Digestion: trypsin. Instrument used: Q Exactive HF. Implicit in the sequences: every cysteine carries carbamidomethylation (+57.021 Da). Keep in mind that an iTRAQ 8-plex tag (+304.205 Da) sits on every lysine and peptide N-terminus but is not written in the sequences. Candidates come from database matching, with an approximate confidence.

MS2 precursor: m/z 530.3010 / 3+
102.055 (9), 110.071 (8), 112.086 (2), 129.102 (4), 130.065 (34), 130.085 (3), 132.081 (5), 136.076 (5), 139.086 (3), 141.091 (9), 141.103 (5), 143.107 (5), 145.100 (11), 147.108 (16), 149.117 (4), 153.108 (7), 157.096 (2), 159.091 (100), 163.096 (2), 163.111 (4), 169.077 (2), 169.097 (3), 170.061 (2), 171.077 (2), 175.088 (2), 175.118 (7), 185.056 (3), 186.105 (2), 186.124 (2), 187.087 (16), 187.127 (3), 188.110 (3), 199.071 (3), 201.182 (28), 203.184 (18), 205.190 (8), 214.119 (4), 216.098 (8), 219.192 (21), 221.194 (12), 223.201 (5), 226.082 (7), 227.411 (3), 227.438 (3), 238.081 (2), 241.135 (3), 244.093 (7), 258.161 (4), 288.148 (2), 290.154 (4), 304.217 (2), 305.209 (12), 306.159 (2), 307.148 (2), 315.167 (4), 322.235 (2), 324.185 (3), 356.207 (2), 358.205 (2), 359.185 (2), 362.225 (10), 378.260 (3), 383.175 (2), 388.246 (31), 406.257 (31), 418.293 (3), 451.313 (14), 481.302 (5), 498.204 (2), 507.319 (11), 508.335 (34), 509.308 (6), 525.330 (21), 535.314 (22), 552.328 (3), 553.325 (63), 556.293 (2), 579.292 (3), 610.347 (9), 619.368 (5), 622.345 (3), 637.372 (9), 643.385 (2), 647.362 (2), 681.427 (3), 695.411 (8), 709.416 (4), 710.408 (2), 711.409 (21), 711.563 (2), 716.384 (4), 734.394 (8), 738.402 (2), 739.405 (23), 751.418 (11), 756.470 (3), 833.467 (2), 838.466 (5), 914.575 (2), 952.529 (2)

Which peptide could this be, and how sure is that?
TFWVNEGK
Confidence: 99%

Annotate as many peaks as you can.
y1 (451.313), y2 (508.335), y3 (637.372), y4 (751.418), b1 (406.257), b2 (553.325), b3 (739.405), b4 (838.466), y3-H2O (619.368), y4-NH3 (734.394), y5-NH3 (833.467), b2-H2O (535.314), a1 (378.260), a2 (525.330), a3 (711.409), int(VN-CO) (186.124), int(VN) (214.119), imm. E (102.055), imm. W (159.091), whole tag (305.209)